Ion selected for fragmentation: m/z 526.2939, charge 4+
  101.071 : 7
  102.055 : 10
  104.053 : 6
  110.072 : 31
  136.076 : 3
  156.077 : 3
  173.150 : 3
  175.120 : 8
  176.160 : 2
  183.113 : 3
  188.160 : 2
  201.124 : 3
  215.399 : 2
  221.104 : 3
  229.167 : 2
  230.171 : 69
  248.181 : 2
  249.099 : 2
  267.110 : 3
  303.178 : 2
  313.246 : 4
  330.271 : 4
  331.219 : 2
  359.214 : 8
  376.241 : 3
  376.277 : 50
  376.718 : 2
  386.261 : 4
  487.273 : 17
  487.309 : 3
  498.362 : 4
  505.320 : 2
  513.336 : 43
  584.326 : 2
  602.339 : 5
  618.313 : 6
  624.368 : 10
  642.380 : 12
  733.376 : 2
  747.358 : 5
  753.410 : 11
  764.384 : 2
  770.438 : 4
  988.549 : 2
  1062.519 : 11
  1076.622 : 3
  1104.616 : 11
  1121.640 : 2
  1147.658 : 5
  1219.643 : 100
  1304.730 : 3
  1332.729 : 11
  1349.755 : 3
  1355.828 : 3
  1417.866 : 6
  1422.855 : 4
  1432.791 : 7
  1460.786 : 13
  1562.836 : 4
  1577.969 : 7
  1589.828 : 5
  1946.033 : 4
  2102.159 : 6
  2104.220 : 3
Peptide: (+229.16)-EQMEK(+229.16)DIQEHK(+229.16)
Certainty: firm, 99%
Other possibilities: none close
Modifications: a TMT 6/10/11-plex tag on the N-terminus, a TMT 6/10/11-plex tag on K5 and a TMT 6/10/11-plex tag on K11 | Elemental formula: C82[13C]12H155N20[15N]3O28S | Explained intensity: 80% | Bond coverage: 10 of 10 | Observed mass: 2101.146 Da | Order not fixed by the main ion series: none
Interpreted peaks:
101.071	Imm-Q
102.055	Imm-E
104.053	Imm-M
110.072	Imm-H
230.171	cleaved tag
249.099	internal EH-H2O
267.110	internal EH
331.219	a1
359.214	b1
376.277	y1
376.718	y4-H2O^2
487.273	b2
487.309	internal EK(+229.16)
513.336	y2
584.326	internal EK(+229.16)D-H2O
602.339	internal EK(+229.16)D
618.313	b3
624.368	y3-H2O
642.380	y3
733.376	internal MEK(+229.16)D
747.358	b4
753.410	y4-NH3
770.438	y4
1076.622	a5
1104.616	b5
1219.643	b6
1304.730	a7
1332.729	b7
1432.791	a8
1460.786	b8
1589.828	b9
2102.159	parent

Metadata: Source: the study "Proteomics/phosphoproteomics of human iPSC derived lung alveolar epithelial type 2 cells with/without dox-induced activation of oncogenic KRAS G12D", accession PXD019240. The sample was obtained from Homo sapiens. Recorded for this sample: strain: iPSC line with NKX2-1 GFP and SFTPC tdTomato reporters; material: iPSC-derived alveolar epithelial type 2 cells; genotype: doxycycline-inducible KRAS G12D in AAVS1; extract: whole proteome; tmt mix: doxycycline vs vehicle. The sample was digested using trypsin. For these measurements the instrument was Q Exactive HF-X. Note that fragments of known charge are reported as if singly charged.